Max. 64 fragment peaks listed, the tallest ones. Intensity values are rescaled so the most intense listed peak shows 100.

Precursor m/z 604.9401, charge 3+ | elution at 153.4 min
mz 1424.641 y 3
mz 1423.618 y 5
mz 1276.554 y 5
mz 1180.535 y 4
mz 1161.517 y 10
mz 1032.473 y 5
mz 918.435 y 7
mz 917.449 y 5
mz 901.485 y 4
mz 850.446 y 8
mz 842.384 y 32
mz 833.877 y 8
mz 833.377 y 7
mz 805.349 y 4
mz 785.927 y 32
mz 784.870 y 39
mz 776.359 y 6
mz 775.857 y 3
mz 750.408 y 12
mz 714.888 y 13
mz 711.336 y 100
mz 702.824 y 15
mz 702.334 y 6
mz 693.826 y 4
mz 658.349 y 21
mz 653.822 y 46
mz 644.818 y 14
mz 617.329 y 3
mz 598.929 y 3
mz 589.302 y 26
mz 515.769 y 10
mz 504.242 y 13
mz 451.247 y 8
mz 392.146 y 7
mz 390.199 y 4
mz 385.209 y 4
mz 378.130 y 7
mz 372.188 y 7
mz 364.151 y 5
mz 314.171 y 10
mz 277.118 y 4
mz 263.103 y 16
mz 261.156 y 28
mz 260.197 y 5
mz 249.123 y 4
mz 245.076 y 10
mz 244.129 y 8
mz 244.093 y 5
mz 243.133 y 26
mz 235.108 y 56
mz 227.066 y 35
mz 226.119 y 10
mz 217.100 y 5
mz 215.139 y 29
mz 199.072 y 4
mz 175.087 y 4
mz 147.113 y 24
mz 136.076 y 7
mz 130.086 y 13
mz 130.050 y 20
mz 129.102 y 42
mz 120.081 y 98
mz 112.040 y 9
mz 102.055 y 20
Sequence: (+42.01)-SDFDEFERQLNENK [very strong]
Modifications: acetylation on the N-terminus; Intensity explained: 75%; Backbone bonds with an ion: 12 of 13; Stretches of unproven order: R8-Q9
Matched peaks: y1 147.113 | y2 261.156 | y3 390.199 | y4 504.242 | y5 617.329 | y7 901.485 | y7^2 451.247 | y8^2 515.769 | y9^2 589.302 | y10^2 653.822 | y11^2 711.336 | y12^2 784.870 | y13^2 842.384 | b1 130.050 | b2 245.076 | b3 392.146 | b11 1423.618 | y1-H2O 129.102 | y1-NH3 130.086 | y2-NH3 244.129 | y3-H2O 372.188 | y10-H2O^2 644.818 | y11-H2O^2 702.334 | y11-NH3^2 702.824 | y12-NH3^2 776.359 | y13-H2O^2 833.377 | y13-NH3^2 833.877 | b2-H2O 227.066 | a1 102.055 | a3 364.151 | int. DF-CO 235.108 | int. NE 244.093 | int. EF-CO 249.123 | int. DF 263.103 | int. EF 277.118 | int. DFD 378.130 | imm. F 120.081

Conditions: Organism: Homo sapiens. Cleavage enzyme: trypsin. Peptides were fragmented with HCD.